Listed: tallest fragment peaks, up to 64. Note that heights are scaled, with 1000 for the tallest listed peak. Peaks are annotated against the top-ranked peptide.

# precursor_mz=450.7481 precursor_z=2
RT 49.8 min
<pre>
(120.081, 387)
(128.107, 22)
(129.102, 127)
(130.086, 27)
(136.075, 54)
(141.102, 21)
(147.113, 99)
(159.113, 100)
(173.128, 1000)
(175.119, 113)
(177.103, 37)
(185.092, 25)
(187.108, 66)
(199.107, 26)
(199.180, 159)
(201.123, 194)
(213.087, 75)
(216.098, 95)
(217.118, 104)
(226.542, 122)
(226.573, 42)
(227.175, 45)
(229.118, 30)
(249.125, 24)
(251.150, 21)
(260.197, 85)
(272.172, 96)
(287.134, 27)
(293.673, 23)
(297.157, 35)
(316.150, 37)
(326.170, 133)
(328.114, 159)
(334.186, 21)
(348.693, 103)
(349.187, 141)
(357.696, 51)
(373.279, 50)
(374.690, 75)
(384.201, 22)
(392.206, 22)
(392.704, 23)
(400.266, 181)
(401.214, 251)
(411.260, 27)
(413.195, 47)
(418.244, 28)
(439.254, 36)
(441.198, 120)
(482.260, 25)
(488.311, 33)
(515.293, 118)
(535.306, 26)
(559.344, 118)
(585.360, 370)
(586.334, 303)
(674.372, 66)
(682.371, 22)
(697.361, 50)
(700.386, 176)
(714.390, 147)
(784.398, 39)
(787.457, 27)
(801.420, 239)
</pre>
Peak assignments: 586.334 is y5, 401.214 is y7²⁺, 801.420 is y7, 400.266 is y3, 714.390 is y6, 349.187 is y6-NH3²⁺, 515.293 is y4, 175.119 is y1, 348.693 is y6-H2O²⁺, 159.113 is a2, 272.172 is y2, 187.108 is b2, 357.696 is y6²⁺, 697.361 is y6-NH3, 784.398 is y7-NH3, 297.157 is b3-H2O, 287.134 is internal SQA, 293.673 is y5²⁺, 392.704 is y7-NH3²⁺, 392.206 is y7-H2O²⁺
Proposed peptide: VSQADKPR - 99%
Modified residues: none | Molecular formula: C37H65N13O13 | Monoisotopic mass: 899.4825 Da | Share of listed intensity explained: 32% | Bonds covered: 7 of 7 | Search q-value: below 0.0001 | Organism: Fervidobacterium pennivorans

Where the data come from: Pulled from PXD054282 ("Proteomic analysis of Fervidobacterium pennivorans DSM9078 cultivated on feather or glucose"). The origin of the sample is Fervidobacterium pennivorans DSM 9078. Protein digestion was performed with trypsin. What were the spectra measured on? Orbitrap Exploris 480.